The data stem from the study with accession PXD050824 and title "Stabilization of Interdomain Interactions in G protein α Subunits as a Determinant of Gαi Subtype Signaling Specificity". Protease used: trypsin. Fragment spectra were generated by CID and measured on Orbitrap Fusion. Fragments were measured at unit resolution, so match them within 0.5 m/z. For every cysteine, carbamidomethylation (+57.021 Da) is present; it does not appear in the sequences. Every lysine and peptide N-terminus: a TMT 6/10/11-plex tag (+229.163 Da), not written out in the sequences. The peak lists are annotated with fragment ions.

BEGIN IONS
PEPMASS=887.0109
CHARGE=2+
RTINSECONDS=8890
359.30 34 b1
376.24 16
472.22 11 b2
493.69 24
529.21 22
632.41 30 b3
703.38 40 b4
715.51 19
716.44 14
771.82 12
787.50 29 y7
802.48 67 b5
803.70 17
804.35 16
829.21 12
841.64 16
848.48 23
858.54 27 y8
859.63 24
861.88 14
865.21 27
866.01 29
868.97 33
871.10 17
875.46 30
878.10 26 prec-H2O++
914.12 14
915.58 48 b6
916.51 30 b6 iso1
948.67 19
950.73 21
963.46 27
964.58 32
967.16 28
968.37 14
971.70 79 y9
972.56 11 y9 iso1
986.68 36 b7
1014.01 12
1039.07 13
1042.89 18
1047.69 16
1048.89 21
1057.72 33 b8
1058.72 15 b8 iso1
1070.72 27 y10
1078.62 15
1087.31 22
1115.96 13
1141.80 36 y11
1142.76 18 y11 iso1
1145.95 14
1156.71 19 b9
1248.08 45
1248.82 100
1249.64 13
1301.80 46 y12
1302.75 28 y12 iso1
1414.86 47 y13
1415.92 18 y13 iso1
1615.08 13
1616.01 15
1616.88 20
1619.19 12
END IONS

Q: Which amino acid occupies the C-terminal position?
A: R = arginine.

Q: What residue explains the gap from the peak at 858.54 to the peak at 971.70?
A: They sit 113.16 apart, and that matches leucine or isoleucine (L/I) (residue mass 113.08).

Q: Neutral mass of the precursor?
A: 1772.007 Da [(m/z − 1.00728) × 2].

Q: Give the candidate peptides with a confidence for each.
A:
1) EICAVLAAVTEVIR (99%)